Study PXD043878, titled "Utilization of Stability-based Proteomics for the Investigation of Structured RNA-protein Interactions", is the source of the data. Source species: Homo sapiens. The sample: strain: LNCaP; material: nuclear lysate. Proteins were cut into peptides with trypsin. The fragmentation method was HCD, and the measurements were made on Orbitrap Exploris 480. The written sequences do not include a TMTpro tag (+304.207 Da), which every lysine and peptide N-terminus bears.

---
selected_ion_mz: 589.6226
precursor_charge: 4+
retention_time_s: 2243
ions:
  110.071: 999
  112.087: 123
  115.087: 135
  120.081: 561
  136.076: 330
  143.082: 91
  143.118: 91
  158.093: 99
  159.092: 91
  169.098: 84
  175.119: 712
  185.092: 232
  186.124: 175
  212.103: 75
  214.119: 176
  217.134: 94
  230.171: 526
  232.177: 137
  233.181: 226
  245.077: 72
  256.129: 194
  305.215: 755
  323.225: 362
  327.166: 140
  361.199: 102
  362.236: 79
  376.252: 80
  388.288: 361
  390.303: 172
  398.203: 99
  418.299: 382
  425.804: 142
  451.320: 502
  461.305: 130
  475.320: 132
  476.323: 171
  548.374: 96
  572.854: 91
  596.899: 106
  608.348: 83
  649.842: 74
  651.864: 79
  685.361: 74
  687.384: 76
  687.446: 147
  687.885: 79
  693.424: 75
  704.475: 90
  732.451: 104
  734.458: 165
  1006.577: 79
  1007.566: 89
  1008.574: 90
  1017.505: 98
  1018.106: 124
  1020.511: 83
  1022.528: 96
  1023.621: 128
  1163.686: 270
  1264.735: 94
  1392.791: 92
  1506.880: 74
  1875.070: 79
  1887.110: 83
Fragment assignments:
175.119	y1 +R
704.475	y3 +PK
1163.686	y7
1264.735	y8 +T
1392.791	y9 +Q
418.299	b1 +I
425.804	b2 2+ +K
596.899	b5 2+ +LQT
158.093	y1-NH3
687.446	y3-NH3
390.303	a1
327.166	int. QTP
112.087	imm R-NH3
120.081	imm F
305.215	intact tag
Potential peptides:
1. IKLQTPNTFPKR (prob. 99%)
Formula: C90[13C]21H186N22[15N]6O26
Calculated mass: 2354.4620 Da
Intensity explained: 33%
Source protein: Nucleolar and coiled-body phosphoprotein 1 (NOLC1, Q14978)
Residues: 603-614
Taxon: Homo sapiens